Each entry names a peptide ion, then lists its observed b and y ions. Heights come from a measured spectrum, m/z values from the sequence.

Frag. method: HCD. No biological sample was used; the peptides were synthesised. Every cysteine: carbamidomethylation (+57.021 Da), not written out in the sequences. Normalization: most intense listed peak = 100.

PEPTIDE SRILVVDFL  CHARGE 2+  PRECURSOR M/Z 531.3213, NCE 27
132.102 19 y1
279.170 25 y2
334.726 3 b6(2+)
392.240 6 b7(2+)
394.197 3 y3
465.774 2 b8(2+)
470.309 8 b4
493.266 2 y4
569.377 31 b5
668.445 32 b6
783.472 100 b7
930.541 46 b8

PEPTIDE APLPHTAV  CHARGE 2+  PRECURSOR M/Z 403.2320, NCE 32
118.086 14 y1
169.097 50 b2
189.123 10 y2
258.650 4 b5(2+)
282.181 4 b3
290.171 6 y3
309.174 22 b6(2+)
367.713 32 y7(2+)
427.230 36 y4
516.293 4 b5
524.283 100 y5
617.341 6 b6
637.367 26 y6
688.378 2 b7
734.420 9 y7

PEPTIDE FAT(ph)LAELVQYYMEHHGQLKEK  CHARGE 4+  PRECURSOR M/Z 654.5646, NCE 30
147.113 6 y1
219.113 9 b2
276.155 6 y2
400.127 6 b3
404.250 6 y3
420.240 4 y7(2+)
488.770 6 y8(2+)
521.586 8 y12(3+)
553.291 5 y9(2+)
564.272 4 y13(3+)
584.248 4 b5
597.294 7 y14(3+)
618.811 21 y10(2+)
700.343 52 y11(2+)
702.414 12 y6
713.291 17 b6
781.875 100 y12(2+)
826.375 12 b7
839.473 15 y7
845.904 56 y13(2+)
895.438 20 y14(2+)
951.980 9 y15(2+)
976.532 9 y8
1016.501 8 y16(2+)
1052.020 8 y17(2+)
1053.502 5 b9
1399.679 4 y11

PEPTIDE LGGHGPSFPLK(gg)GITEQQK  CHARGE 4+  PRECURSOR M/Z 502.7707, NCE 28
147.113 12 y1
171.113 6 b2
228.134 3 b3
275.171 4 y2
317.164 4 y5(2+)
365.193 3 b4
377.188 8 b8(2+)
403.230 9 y3
419.238 9 y10(3+)
422.215 3 b5
425.714 8 b9(2+)
459.254 3 b13(3+)
468.261 5 y11(3+)
482.256 4 b10(2+)
519.267 3 b6
523.285 18 y8(2+)
532.273 21 y4
579.828 10 y9(2+)
594.316 9 y15(3+)
603.325 6 b11(2+)
606.299 19 b7
613.323 6 y16(3+)
628.354 100 y10(2+)
631.836 7 b12(2+)
632.331 30 y17(3+)
633.320 53 y5
701.888 6 y11(2+)
745.404 4 y12(2+)
746.404 11 y6
753.368 31 b8
803.426 42 y7
822.441 5 y14(2+)
850.421 6 b9
963.505 5 b10
1045.564 7 y8

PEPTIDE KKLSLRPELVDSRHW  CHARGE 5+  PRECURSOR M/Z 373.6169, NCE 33
129.102 52 b2(2+)
205.097 26 y1
249.632 2 y3(2+)
257.197 4 b2
293.148 100 y4(2+)
318.203 2 b8(3+)
342.156 12 y2
350.662 23 y5(2+)
363.753 1 b6(2+)
370.281 1 b3
400.196 17 y6(2+)
432.227 3 y10(3+)
456.738 3 y7(2+)
469.921 3 y11(3+)
476.801 16 b8(2+)
498.257 4 y3
498.932 3 y12(3+)
533.343 8 b9(2+)
569.786 1 y9(2+)
585.289 20 y4
647.836 1 y10(2+)
683.906 2 b12(2+)
700.316 29 y5
747.894 3 y12(2+)
799.385 4 y6
912.469 1 y7

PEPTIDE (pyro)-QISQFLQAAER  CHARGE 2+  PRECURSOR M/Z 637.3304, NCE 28
175.119 14 y1
225.123 9 b2
304.162 19 y2
312.155 17 b3
344.193 2 y6(2+)
375.199 35 y3
417.727 2 y7(2+)
440.214 57 b4
446.236 78 y4
481.756 3 y8(2+)
525.272 5 y9(2+)
574.294 100 y5
587.282 68 b5
687.378 100 y6
700.366 11 b6
828.425 1 b7
834.447 86 y7
899.462 7 b8
962.505 5 y8
1049.537 3 y9